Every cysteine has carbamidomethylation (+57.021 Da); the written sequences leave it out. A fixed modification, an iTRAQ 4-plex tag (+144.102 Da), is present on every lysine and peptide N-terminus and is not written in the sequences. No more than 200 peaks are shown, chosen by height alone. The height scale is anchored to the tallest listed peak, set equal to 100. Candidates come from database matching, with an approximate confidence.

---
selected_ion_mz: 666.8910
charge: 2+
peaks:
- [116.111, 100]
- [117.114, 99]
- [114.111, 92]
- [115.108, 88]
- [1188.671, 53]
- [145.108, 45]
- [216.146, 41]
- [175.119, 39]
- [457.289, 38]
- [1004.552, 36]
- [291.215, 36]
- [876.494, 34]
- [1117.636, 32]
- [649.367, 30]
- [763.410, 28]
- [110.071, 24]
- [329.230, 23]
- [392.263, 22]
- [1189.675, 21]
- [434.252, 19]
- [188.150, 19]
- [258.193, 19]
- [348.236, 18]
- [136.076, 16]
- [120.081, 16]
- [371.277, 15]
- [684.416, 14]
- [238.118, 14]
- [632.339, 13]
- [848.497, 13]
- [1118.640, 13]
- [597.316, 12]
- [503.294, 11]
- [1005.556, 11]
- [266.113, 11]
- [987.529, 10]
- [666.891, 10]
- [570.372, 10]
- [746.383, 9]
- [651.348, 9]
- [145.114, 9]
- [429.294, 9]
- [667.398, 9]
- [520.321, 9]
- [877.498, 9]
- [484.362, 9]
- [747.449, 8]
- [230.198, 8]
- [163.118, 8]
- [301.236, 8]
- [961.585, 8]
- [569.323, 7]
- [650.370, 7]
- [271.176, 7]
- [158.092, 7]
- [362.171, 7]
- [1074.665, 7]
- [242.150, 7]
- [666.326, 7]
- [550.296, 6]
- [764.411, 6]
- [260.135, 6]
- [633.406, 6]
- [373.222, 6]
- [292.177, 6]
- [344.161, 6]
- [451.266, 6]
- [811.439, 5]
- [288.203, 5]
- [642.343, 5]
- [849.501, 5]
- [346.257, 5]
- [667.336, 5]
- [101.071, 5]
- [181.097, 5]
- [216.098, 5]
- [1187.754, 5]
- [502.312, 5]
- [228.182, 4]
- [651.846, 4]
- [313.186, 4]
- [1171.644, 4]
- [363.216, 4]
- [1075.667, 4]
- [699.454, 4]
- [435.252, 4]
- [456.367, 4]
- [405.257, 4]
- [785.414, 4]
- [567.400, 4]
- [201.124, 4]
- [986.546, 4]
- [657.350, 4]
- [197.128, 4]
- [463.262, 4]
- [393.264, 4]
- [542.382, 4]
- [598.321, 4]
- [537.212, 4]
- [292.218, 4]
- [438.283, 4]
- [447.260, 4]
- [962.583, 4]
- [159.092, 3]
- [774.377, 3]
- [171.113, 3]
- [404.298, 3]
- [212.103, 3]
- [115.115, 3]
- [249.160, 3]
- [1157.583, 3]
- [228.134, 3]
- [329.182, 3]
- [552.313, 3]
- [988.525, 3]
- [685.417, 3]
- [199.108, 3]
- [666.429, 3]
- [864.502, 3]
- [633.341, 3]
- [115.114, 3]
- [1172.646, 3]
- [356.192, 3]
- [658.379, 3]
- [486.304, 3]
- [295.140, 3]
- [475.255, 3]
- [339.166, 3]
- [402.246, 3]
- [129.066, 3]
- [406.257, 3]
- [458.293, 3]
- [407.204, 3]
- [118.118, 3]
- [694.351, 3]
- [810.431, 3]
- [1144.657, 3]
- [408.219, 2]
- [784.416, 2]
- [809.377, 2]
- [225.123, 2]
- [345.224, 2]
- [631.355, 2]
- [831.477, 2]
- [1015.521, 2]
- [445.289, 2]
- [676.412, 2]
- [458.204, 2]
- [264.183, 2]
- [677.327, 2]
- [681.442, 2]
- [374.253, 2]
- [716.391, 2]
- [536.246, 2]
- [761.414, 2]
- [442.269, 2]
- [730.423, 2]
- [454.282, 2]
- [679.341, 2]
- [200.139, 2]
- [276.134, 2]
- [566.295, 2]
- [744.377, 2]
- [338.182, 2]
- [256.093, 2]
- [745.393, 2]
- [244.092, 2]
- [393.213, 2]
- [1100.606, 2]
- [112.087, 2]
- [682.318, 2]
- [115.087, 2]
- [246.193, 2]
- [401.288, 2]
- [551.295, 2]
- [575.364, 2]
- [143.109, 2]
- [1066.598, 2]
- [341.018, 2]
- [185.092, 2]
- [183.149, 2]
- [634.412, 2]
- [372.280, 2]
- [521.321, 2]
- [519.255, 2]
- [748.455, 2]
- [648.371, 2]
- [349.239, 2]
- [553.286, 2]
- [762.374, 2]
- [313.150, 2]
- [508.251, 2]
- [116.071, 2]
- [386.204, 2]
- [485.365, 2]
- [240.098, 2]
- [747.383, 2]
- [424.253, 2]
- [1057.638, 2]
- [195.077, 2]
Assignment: AIQLNPTYIR - secure
Modified residues: only the fixed ones | Formula: C58[13C]3H101N16[15N]O16 | Error: -0.7 ppm | Share of listed intensity explained: 59% | Backbone bonds with an ion: 9 of 9 | From protein: Tetratricopeptide repeat protein 1 (Ttc1, Q91Z38) | Position in protein: 181-190 | Organism: Mus musculus | Observed mass: 1331.767 Da | Order not fixed by the main ion series: none
Peak labels: imm. Q (101.071); imm. R-NH3 (112.087); tag reporter (114.111); tag reporter (115.108); tag reporter (115.114); tag reporter (115.115); tag reporter (116.111); tag reporter (117.114); tag reporter iso1 (118.118); imm. Y (136.076); cleaved tag (145.108); y1-NH3 (158.092); internal PT-CO (171.113); y1 (175.119); internal PT-H2O (181.097); a1 (188.150); internal PT (199.108); internal LN-CO (200.139); internal NP (212.103); b1 (216.146); internal LN (228.134); internal IQ (242.150); y2-NH3 (271.176); y2 (288.203); internal NPT-H2O (295.140); a2 (301.236); internal NPT (313.150); b2 (329.230); internal PTY-H2O (344.161); internal QLN (356.192); internal PTY (362.171); a3 (429.294); y3 (451.266); b3 (457.289); b3 iso1 (458.293); internal PTYI (475.255); a4 (542.382); y4 (552.313); b4 (570.372); y5-H2O (631.355); y5-NH3 (632.339); y5-NH3 iso1 (633.341); y5 (649.367); y5 iso1 (650.370); prec-NH3++ (658.379); prec++ (666.891); prec++ iso1 (667.398); b5 (684.416); b5 iso1 (685.417); y6-H2O (745.393); y6-NH3 (746.383); y6-NH3 iso1 (747.383); y6 (763.410); y6 iso1 (764.411); b7-H2O (864.502); y7 (876.494); y7 iso1 (877.498); y8-H2O (986.546); y8-NH3 (987.529); y8-NH3 iso1 (988.525); y8 (1004.552); y8 iso1 (1005.556); y9-NH3 (1100.606); y9 (1117.636); y9 iso1 (1118.640)

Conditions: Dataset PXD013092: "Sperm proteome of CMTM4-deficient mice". organism=Mus musculus. Sample conditions: material: sperm; itraq mix: Cmtm4 knockout and wild type. Protein digestion was performed with trypsin. Instrument = Q Exactive.